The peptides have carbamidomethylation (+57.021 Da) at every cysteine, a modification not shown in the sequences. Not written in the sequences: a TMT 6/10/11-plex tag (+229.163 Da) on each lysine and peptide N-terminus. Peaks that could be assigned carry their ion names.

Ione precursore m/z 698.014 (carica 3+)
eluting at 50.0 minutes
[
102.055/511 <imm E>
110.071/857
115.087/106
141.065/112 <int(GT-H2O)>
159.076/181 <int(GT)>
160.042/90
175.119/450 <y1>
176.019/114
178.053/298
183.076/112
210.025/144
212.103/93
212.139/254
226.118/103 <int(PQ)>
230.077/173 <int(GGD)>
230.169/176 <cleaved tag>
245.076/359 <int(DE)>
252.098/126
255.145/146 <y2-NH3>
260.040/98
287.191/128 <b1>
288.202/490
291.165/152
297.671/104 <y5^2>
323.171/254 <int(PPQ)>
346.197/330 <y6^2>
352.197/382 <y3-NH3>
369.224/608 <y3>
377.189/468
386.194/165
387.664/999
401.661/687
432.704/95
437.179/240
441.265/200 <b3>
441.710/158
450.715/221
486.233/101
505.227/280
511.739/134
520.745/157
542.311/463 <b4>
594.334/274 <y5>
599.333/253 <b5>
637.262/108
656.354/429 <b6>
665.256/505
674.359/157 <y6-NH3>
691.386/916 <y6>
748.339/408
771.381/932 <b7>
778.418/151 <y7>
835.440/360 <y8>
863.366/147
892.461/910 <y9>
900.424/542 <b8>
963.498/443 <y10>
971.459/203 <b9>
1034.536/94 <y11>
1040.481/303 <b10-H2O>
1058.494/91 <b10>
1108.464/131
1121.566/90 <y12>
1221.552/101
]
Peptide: GPGTGGDEASAAGGSPPQPPR
Est. probability: 99%
Modified residues: only the fixed ones | Backbone bonds with an ion: 17 of 20 | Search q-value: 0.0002 | Protein match: Insulin receptor substrate 2 (Irs2, P81122) | Location: 52-72 | Species: Mus musculus | Observed mass: 2091.020 Da | Order taken from the database: P2-G3, P17-Q18

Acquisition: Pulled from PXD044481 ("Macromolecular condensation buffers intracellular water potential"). The sample derives from Mus musculus. Experimental condition: material: primary lung fibroblasts; tmt channels: control, hypoosmotic, hyperosmotic, low temperature, high temperature (duplicates) mixed in one run. Enzyme: trypsin. The mass spectrometer used was Q Exactive, with HCD as the fragmentation method.